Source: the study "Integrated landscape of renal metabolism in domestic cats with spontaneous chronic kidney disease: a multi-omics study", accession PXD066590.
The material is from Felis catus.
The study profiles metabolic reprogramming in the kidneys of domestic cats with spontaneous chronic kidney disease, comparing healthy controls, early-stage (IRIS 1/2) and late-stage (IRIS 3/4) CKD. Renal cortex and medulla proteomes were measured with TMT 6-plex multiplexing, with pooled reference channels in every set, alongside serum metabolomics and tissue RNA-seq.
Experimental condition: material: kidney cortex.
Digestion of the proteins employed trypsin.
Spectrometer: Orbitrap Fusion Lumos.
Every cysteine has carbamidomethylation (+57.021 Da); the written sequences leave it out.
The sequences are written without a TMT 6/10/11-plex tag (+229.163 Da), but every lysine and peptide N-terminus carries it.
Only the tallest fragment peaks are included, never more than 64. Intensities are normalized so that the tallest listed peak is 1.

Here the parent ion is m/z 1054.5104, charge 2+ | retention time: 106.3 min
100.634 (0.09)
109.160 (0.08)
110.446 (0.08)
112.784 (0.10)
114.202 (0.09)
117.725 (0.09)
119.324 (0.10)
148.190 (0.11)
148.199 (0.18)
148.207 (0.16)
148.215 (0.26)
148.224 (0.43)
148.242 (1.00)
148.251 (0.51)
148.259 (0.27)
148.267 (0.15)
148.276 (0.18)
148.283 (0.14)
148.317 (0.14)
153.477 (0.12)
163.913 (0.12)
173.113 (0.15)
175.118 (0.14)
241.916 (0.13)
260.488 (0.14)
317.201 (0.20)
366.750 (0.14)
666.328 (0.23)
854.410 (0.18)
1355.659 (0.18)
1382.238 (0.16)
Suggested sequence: SAYDSTIETMNYSQIR (confidence 90%)
Mods: only the fixed ones
Calculated mass: 2107.0095 Da
Precursor mass error: -1.5 ppm
Explained intensity: 15%
Cleavages seen: 5 of 15
Source protein: ATP-citrate synthase (ACLY, A0ABI8A244)
Protein positions: 591-606
Observed mass: 2107.006 Da
Order taken from the database: A2-D4, I7-I15
Annotated peaks:
- b4, 666.328
- b1, 317.201
- b6, 854.410
- y11, 1355.659
- y1, 175.118